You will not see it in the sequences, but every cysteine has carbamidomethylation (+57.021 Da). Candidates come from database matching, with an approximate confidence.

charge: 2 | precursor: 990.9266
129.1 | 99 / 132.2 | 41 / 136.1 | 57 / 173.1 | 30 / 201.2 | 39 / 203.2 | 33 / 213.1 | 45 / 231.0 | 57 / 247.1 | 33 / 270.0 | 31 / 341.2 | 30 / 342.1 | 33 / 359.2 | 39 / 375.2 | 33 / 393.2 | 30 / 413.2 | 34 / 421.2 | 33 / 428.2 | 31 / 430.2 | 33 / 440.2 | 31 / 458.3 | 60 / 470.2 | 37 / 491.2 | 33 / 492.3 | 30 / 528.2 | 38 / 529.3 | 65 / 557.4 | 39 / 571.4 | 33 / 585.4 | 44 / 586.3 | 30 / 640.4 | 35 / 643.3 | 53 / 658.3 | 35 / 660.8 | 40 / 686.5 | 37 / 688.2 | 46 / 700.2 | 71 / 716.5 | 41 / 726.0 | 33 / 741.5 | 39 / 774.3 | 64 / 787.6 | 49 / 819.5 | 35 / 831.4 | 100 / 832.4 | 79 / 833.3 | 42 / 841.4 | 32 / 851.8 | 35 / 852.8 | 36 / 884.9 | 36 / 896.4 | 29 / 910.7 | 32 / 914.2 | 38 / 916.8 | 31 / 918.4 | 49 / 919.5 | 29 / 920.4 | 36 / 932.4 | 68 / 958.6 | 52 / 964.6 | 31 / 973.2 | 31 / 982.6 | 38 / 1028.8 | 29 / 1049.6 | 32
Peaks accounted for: 132.2 y1; 247.1 y2; 491.2 y4; 774.3 y7; 831.4 y8; 932.4 y9; 359.2 b3; 458.3 b4; 529.3 b5; 658.3 b6; 918.4 b8; 213.1 b2-H2O; 341.2 b3-H2O; 640.4 b6-H2O; 203.2 a2; 919.5 b8 iso1
Peptide call: TEKVAEEMMTGPDAEDDI
Assignment confidence: 0.99
PTMs: none
Precursor error: +2.4 ppm
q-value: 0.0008
Protein: Protein RecA (recA, A0A147IR65)
Location: 340-357
Order not shown by the fragments: T1-K3, E7-M8, P12-A14, E15-D16

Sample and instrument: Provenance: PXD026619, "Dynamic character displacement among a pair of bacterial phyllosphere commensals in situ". The study covers Rhizobium sp. Leaf68 and Sphingomonas sp. Leaf257. The protease here was trypsin. The spectra come from Orbitrap Fusion, and fragmentation was by HCD. Fragments were measured at unit resolution, so match them within 0.5 m/z.